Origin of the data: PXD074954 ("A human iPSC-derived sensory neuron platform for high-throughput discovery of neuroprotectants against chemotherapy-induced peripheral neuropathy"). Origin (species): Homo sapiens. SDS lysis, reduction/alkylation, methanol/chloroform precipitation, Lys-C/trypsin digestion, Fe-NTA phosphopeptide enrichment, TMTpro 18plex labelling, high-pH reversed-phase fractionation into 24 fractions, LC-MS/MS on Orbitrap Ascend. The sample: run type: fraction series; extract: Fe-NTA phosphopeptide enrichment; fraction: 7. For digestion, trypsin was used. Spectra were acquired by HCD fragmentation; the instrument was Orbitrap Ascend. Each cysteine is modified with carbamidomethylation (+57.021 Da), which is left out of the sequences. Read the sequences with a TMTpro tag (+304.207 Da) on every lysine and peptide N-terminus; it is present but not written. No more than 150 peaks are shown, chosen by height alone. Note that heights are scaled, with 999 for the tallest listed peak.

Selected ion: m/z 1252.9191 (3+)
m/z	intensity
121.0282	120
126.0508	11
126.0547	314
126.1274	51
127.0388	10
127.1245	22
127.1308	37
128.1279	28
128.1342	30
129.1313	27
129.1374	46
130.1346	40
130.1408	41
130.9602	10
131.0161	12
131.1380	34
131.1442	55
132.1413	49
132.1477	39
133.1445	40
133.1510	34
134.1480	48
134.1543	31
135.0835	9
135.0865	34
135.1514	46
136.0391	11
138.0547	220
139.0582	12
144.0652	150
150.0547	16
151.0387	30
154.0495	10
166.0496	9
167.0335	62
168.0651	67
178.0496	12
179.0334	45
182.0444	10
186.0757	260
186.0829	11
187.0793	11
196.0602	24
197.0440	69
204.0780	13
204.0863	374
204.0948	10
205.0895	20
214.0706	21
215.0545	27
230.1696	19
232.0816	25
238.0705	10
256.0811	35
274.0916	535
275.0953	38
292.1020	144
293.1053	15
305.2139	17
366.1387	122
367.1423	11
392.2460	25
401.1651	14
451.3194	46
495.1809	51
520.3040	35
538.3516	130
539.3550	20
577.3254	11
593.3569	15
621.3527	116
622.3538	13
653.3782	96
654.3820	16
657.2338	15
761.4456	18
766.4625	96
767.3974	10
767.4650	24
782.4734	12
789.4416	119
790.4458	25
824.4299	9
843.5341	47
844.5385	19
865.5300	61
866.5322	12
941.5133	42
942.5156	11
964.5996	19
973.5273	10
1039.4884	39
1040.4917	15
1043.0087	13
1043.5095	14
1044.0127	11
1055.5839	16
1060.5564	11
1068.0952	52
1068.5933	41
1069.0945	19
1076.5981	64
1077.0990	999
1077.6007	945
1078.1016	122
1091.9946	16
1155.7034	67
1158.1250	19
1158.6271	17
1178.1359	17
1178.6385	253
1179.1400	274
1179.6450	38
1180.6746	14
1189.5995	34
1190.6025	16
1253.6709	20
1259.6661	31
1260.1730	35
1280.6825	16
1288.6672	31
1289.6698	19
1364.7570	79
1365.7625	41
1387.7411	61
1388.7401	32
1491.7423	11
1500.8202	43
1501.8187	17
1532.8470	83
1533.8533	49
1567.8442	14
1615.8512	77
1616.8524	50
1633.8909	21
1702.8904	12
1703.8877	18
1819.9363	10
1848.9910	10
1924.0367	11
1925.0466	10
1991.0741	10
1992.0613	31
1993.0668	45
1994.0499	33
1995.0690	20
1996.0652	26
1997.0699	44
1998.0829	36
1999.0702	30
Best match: SQTPAPSSEVVLDSK plus O-linked sugar of composition HexNAc2Hex2NeuAc3 (+1603.551 Da), site not determined
Conf.: 0.90
Precursor neutral mass: 3755.735 Da
Fragment annotation: y1+ 451.3194; y2+ 538.3516; y3+ 653.3782; y4+ 766.4625; y5+ 865.5300; y6+ 964.5996; y8+ 1180.6746; y10+ 1364.7570; y12+ 1532.8470; y13+ 1633.8909; b1+ 392.2460; b2+ 520.3040; b3+ 621.3527; b5+ 789.4416; b8+ 1060.5564; b9+ 1189.5995; b10+ 1288.6672; b11+ 1387.7411; b12+ 1500.8202; b13+ 1615.8512; b14+ 1702.8904; a3+ 593.3569; a5+ 761.4456; HexNAc fragment 138.0547; HexNAc fragment 144.0652; HexNAc-2H2O 168.0651; HexNAc-H2O 186.0757; HexNAc 204.0863; NeuAc-H2O 274.0916; NeuAc 292.1020; HexHexNAc 366.1387; HexHexNAcNeuAc 657.2338; Y0++ 1077.0990; Y1++ 1178.6385; PSSE internal 401.1651; cleaved tag 305.2139; reporter 126.1274; reporter 127.1245; reporter 127.1308; reporter 128.1279; reporter 128.1342; reporter 129.1313; reporter 129.1374; reporter 130.1346; reporter 130.1408; reporter 131.1380; reporter 131.1442; reporter 132.1413; reporter 132.1477; reporter 133.1445; reporter 133.1510; reporter 134.1480; reporter 134.1543; reporter 135.1514; HexNAc fragment 13C 139.0582; HexNAc-H2O 13C 187.0793; HexNAc 13C 205.0895; NeuAc-H2O 13C 275.0953; NeuAc 13C 293.1053; HexHexNAc 13C 367.1423; y2+ 13C 539.3550; b3+ 13C 622.3538; y3+ 13C 654.3820; y4+ 13C 767.4650; b5+ 13C 790.4458; y5+ 13C 866.5322; Y0++ 13C 1077.6007; Y0++ 13C2 1078.1016; Y1++ 13C 1179.1400; Y1++ 13C2 1179.6450; b9+ 13C 1190.6025; b10+ 13C 1289.6698; y10+ 13C 1365.7625; b11+ 13C 1388.7401; b12+ 13C 1501.8187; y12+ 13C 1533.8533; b13+ 13C 1616.8524; b14+ 13C 1703.8877